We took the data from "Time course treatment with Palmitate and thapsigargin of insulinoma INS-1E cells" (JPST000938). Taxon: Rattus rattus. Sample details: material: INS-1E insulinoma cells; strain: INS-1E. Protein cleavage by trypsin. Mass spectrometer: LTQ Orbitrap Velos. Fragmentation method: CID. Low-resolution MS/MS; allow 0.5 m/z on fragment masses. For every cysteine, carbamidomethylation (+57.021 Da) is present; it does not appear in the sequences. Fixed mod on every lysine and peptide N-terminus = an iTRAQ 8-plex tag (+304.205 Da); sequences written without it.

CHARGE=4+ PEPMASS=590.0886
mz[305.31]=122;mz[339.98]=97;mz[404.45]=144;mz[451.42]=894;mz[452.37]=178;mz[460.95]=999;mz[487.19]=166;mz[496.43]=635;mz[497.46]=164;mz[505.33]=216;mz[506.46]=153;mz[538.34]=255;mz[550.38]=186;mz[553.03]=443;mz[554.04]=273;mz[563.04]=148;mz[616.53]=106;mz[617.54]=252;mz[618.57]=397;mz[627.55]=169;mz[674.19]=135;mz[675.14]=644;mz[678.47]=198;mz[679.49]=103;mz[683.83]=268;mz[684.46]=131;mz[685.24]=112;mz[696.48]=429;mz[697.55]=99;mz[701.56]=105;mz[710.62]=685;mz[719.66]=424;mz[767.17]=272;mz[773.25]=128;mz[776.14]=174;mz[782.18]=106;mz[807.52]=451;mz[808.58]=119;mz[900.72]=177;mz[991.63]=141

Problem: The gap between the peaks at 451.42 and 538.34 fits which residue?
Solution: A residue mass of 87.03, that of serine (S), matches the observed gap of 86.92.

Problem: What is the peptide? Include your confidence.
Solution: SLSSQLALELDTVGTSK
Probability: 99%

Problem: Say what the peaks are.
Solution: y1 = 451.42 | y1 isotope = 452.37 | b6 2+ = 460.95 | b7 2+ = 496.43 | b2 = 505.33 | y2 = 538.34 | b8 2+ = 553.03 | y8 2+ = 563.04 | b9 2+ = 617.54 | y9-H2O 2+ = 618.57 | y9 2+ = 627.55 | b10 2+ = 674.19 | y10-H2O 2+ = 675.14 | y4-H2O = 678.47 | y10 2+ = 683.83 | y4 = 696.48 | y4 isotope = 697.55 | y11-H2O 2+ = 710.62 | y11 2+ = 719.66 | y12-H2O 2+ = 767.17 | y12 2+ = 776.14 | b12 2+ = 782.18 | b5 = 807.52 | b5 isotope = 808.58 | b7 = 991.63